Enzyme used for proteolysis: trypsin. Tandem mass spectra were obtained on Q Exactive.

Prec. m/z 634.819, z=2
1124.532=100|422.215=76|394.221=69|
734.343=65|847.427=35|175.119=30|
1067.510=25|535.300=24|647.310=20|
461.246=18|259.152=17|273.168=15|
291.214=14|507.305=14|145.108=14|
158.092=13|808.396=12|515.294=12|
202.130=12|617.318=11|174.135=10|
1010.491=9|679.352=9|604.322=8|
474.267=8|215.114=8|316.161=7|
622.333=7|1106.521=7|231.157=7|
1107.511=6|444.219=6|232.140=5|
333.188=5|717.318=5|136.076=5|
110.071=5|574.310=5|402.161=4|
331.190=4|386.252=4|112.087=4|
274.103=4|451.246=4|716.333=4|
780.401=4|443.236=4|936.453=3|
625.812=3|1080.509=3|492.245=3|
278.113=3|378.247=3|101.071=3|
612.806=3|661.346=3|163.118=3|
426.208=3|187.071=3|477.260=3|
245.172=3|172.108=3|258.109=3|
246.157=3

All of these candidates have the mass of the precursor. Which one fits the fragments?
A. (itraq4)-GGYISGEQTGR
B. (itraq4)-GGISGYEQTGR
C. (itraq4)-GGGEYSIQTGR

A, i.e. (itraq4)-GGYISGEQTGR. Count of matched b and y ions: 17 for A, 11 for B and 11 for C.

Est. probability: 0.99
Annotation:
mz,ion
175.119,y(1)
232.140,y(2)
333.188,y(3)
461.246,y(4)
647.310,y(6)
734.343,y(7)
847.427,y(8)
1010.491,y(9)
1067.510,y(10)
202.130,b(1)
259.152,b(2)
422.215,b(3)
535.300,b(4)
622.333,b(5)
679.352,b(6)
808.396,b(7)
936.453,b(8)
158.092,y(1)-NH3
215.114,y(2)-NH3
316.161,y(3)-NH3
443.236,y(4)-H2O
444.219,y(4)-NH3
716.333,y(7)-H2O
717.318,y(7)-NH3
604.322,b(5)-H2O
661.346,b(6)-H2O
174.135,a(1)
231.157,a(2)
394.221,a(3)
507.305,a(4)
780.401,a(7)
625.812,precursor-H2O 2+
187.071,internal GE
258.109,internal EQ
274.103,internal SGE
402.161,internal SGEQ
101.071,immonium Q
112.087,immonium R-NH3
136.076,immonium Y
145.108,cleaved tag